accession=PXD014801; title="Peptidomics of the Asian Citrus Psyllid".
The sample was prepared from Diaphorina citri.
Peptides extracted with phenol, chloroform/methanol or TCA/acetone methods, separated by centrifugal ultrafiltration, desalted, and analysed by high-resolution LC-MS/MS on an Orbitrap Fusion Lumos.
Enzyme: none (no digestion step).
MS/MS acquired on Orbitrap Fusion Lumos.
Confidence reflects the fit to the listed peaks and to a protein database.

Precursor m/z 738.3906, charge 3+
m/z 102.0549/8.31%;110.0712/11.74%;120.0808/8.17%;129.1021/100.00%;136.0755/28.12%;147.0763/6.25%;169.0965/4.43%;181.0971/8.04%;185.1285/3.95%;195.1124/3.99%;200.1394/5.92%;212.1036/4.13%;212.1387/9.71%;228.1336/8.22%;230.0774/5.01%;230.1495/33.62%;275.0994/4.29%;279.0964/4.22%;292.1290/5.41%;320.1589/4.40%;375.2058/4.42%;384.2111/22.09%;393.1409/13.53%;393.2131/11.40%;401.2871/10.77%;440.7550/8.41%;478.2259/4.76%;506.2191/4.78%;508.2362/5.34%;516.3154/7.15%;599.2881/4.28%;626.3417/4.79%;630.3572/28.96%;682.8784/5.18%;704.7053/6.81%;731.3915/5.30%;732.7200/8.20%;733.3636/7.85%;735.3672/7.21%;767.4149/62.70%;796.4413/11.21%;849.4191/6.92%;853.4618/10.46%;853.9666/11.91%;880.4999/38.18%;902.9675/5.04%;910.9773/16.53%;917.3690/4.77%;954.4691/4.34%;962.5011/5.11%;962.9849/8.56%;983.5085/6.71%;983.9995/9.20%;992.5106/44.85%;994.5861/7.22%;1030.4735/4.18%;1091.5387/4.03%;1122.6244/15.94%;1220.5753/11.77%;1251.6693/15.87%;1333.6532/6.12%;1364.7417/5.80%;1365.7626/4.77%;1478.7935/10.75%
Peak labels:
767.4149 → y6
992.5106 → y16^2
880.4999 → y7
230.1495 → b2
630.3572 → y5
136.0755 → imm. Y
384.2111 → y6^2
910.9773 → y15^2
1122.6244 → y9
1251.6693 → y10
393.1409 → int. YDN
853.9666 → y14^2 13C
1220.5753 → b10
110.0712 → imm. H
393.2131 → b3
796.4413 → y13^2
401.2871 → y3
1478.7935 → y12
853.4618 → y14^2
212.1387 → b2-H2O
983.9995 → y16-NH3^2
440.7550 → y7^2
102.0549 → imm. E
228.1336 → int. NI
732.7200 → parent-NH3^3
735.3672 → b6
516.3154 → y4
704.7053 → y17^3
983.5085 → y16-H2O^2
1333.6532 → b11
200.1394 → int. NI-CO
1364.7417 → y11
508.2362 → b4
731.3915 → y12-NH3^2
682.8784 → y11^2
962.5011 → b8
230.0774 → int. DN
626.3417 → y10^2
375.2058 → b3-H2O
279.0964 → int. YD
1091.5387 → b9
Suggested sequence: TKYDNINLEEIIHNDRLL
Conf.: confident
Modifications: none
Chemical formula: C97H157N27O32
Precursor mass error: +0.5 ppm
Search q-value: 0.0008
Protein: Chemosensory protein 4 (CSP4, A0A7T3R153)
Location: 50-67
Species: Diaphorina citri
Observed mass: 2212.150 Da
Stretches of unproven order: R16-L18